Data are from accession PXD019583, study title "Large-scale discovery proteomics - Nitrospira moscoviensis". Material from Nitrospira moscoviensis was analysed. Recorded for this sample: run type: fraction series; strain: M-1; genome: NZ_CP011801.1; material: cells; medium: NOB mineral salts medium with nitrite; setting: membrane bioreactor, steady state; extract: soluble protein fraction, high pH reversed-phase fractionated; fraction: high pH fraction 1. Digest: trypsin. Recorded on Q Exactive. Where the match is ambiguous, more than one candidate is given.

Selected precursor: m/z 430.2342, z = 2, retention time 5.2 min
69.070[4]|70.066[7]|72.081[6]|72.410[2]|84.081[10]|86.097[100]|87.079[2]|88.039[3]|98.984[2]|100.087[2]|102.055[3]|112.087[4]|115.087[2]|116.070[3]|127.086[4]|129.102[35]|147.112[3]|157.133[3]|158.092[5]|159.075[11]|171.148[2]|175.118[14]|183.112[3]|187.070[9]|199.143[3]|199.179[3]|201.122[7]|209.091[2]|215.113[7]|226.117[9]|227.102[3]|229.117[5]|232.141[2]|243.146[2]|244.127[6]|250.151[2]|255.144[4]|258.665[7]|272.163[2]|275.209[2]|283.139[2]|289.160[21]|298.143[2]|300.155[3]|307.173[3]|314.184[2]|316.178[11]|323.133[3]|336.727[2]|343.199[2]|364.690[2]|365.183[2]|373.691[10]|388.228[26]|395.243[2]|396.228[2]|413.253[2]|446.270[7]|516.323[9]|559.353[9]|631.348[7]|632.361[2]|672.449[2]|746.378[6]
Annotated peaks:
| m/z | ion |
|---|---|
| 72.081 | imm(V) |
| 84.081 | imm(K-NH3) |
| 86.097 | imm(L/I) |
| 88.039 | imm(D) |
| 112.087 | imm(R-NH3) |
| 158.092 | y1-NH3 |
| 175.118 | y1 |
| 201.122 | a2 |
| 215.113 | y2-NH3 |
| 229.117 | b2 |
| 232.141 | y2 |
| 244.127 | int. DK |
| 250.151 | y5-NH3(2+) |
| 258.665 | y5(2+) |
| 289.160 | y3 |
| 307.173 | y6-H2O(2+) |
| 316.178 | y6(2+) |
| 343.199 | int. DKV |
| 364.690 | y7-H2O(2+) |
| 373.691 | y7(2+) |
| 388.228 | y4 |
| 516.323 | y5 |
| 631.348 | y6 |
| 746.378 | y7 |
Peptide matches:
  IDDKVGGR | firm, 99%
Error: -2.4 ppm | Intensity explained: 62% | Bonds covered: 7 of 7 | Protein match: ATP synthase subunit alpha (atpA, A0A0K2G725) | Location: 481-488 | Organism: Nitrospira moscoviensis | Neutral mass: 858.454 Da